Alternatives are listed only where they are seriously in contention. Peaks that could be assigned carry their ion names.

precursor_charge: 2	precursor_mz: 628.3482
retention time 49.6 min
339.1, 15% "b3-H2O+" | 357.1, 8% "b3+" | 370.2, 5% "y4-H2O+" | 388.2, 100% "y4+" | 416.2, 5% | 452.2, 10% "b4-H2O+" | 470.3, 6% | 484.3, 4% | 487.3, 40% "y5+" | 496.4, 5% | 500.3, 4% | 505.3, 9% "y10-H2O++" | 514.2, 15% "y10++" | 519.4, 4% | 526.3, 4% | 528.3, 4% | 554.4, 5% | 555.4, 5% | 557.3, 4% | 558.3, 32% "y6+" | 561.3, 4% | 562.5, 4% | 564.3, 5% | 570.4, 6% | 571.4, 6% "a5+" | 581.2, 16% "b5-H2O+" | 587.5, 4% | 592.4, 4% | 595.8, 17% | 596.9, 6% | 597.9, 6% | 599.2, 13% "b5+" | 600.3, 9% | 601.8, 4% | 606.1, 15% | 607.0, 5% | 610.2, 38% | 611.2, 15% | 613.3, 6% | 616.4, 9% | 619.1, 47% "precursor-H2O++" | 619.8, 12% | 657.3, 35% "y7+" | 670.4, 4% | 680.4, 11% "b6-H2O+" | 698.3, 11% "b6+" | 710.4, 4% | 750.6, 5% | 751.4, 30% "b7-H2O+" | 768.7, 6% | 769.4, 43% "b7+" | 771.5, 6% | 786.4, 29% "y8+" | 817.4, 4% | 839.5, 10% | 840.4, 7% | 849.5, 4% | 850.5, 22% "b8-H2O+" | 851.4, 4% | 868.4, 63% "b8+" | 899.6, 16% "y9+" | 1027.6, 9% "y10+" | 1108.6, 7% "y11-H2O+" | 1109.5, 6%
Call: EVQLEVAVPGSK
Confidence in the match: very strong, 99%
Alternatives: none close
Modified residues: none
Formula: C55H94N14O19
Precursor mass error: -0.1 ppm
Intensity explained: 68%
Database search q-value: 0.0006
Observed mass: 1254.682 Da
Order taken from the database: E1-V2, P9-K12

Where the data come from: The proteins underwent trypsin digestion. Precursors were fragmented using CID; instrument: LTQ Orbitrap Velos. Low-resolution MS/MS; allow 0.5 m/z on fragment masses.